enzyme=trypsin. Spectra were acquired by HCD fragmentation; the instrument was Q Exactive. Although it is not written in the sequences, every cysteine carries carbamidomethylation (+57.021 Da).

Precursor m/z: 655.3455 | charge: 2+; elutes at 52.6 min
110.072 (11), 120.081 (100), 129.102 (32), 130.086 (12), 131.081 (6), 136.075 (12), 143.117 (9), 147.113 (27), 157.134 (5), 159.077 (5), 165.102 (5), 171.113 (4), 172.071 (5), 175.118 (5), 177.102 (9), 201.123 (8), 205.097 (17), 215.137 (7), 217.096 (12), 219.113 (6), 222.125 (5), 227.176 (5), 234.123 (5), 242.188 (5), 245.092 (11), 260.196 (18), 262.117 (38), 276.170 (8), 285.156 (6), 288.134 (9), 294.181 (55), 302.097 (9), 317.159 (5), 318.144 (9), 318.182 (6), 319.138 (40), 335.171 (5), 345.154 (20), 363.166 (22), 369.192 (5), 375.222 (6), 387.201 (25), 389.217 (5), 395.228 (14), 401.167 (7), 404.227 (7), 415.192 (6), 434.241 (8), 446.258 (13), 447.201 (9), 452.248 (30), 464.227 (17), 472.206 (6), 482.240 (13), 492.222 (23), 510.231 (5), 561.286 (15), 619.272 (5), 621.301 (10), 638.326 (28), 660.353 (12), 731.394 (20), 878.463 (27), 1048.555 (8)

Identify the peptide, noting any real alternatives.
FNGLFAVDADLK - 99%

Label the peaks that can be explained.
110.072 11 none
120.081 100 imm(F)
129.102 32 y1-H2O
130.086 12 y1-NH3
131.081 6 none
136.075 12 none
143.117 9 none
147.113 27 y1
157.134 5 none
159.077 5 none
165.102 5 none
171.113 4 none
172.071 5 none
175.118 5 none
177.102 9 none
201.123 8 none
205.097 17 none
215.137 7 none
217.096 12 none
219.113 6 none
222.125 5 none
227.176 5 none
234.123 5 a2
242.188 5 none
245.092 11 b2-NH3
260.196 18 y2
262.117 38 b2
276.170 8 none
285.156 6 NGL internal
288.134 9 none
294.181 55 none
302.097 9 DAD internal
317.159 5 none
318.144 9 none
318.182 6 GLF internal
319.138 40 b3
335.171 5 none
345.154 20 none
363.166 22 none
369.192 5 none
375.222 6 y3
387.201 25 none
389.217 5 GLFA internal
395.228 14 none
401.167 7 VDAD internal
404.227 7 none
415.192 6 b4-NH3
434.241 8 none
446.258 13 y4
447.201 9 none
452.248 30 none
464.227 17 none
472.206 6 none
482.240 13 none
492.222 23 none
510.231 5 none
561.286 15 y5
619.272 5 none
621.301 10 none
638.326 28 none
660.353 12 y6
731.394 20 y7
878.463 27 y8
1048.555 8 y10